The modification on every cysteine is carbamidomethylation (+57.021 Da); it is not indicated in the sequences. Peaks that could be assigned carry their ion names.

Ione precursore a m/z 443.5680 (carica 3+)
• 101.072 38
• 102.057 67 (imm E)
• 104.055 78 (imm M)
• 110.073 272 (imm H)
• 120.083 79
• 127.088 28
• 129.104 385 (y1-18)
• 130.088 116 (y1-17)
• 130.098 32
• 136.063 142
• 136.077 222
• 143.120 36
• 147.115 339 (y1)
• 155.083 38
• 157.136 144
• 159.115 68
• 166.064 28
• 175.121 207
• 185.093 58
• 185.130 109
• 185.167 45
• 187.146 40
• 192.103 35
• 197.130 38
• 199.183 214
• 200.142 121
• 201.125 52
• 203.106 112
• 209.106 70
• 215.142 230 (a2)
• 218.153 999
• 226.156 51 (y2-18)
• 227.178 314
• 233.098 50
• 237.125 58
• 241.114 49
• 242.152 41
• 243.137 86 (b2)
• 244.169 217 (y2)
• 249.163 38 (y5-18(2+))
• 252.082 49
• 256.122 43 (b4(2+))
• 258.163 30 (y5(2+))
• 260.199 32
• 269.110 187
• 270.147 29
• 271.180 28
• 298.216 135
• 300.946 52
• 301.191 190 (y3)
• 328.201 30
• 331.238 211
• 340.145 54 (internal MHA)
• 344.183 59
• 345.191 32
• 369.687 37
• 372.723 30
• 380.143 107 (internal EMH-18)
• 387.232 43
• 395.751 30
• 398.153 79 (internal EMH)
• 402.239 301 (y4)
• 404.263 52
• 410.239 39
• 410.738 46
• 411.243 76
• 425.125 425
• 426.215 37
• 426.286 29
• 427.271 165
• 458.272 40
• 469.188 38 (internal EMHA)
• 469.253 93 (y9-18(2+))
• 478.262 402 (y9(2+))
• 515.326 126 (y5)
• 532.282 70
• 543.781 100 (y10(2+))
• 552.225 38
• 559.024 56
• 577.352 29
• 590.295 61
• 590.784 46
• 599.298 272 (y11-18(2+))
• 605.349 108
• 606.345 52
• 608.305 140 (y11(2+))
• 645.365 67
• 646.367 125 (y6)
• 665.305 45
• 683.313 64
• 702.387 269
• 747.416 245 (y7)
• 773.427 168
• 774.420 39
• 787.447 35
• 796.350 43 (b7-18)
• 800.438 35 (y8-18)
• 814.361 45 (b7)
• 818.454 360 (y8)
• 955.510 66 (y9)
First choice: LEMHATMITGPK
How sure: 0.95
Other candidates: none
Calculated monoisotopic mass: 1327.6628 Da; Precursor error: +14.5 ppm; Neutral mass: 1327.682 Da; Stretches of unproven order: none

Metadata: Recorded for this sample: material: bacterial cells; medium: meat simulation medium; time: exponential growth phase. Enzyme used for proteolysis: trypsin. Fragmentation by HCD; spectra measured on Q Exactive HF-X.